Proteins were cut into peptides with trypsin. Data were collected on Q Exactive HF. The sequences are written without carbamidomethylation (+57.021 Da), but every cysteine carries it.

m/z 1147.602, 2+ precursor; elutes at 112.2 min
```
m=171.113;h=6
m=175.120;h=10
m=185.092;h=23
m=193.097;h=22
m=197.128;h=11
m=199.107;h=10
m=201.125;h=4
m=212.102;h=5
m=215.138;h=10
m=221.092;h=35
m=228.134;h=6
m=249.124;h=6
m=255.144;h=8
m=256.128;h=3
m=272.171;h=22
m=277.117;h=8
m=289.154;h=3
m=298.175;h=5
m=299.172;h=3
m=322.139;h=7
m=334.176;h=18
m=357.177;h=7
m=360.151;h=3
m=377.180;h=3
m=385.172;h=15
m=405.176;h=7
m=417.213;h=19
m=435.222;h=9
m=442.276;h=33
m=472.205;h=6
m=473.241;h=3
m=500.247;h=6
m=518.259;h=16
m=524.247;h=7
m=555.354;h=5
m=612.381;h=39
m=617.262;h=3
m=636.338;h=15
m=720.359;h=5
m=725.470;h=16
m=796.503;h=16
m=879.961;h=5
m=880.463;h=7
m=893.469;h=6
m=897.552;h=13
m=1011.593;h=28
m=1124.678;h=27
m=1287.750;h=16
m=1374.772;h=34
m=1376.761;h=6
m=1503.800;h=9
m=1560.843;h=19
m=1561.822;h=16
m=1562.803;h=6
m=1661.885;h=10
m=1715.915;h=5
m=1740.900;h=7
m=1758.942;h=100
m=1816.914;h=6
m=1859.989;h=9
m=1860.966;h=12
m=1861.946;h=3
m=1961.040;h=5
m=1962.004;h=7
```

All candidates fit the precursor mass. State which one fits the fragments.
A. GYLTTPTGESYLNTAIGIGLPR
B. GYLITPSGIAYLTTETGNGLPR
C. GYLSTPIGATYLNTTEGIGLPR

A, i.e. GYLTTPTGESYLNTAIGIGLPR.

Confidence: 99%
Marked peaks:
y1	175.12
y2	272.17
y4	442.28
y5	555.35
y6	612.38
y7	725.47
y8	796.50
y9	897.55
y10	1011.59
y11	1124.68
y12	1287.75
y13	1374.77
y14	1503.80
y15	1560.84
y16	1661.89
y17	1758.94
y17(2+)	879.96
y18	1859.99
y19	1961.04
b2	221.09
b3	334.18
b4	435.22
y2-NH3	255.14
b4-H2O	417.21
b5-H2O	518.26
a2	193.10
int. IG	171.11
int. LT-H2O	197.13
int. TP	199.11
int. LT	215.14
int. LN	228.13
int. PTG	256.13
int. TPTG	357.18
int. PTGE	385.17
int. PTGES	472.21
y17(2+)+i	880.46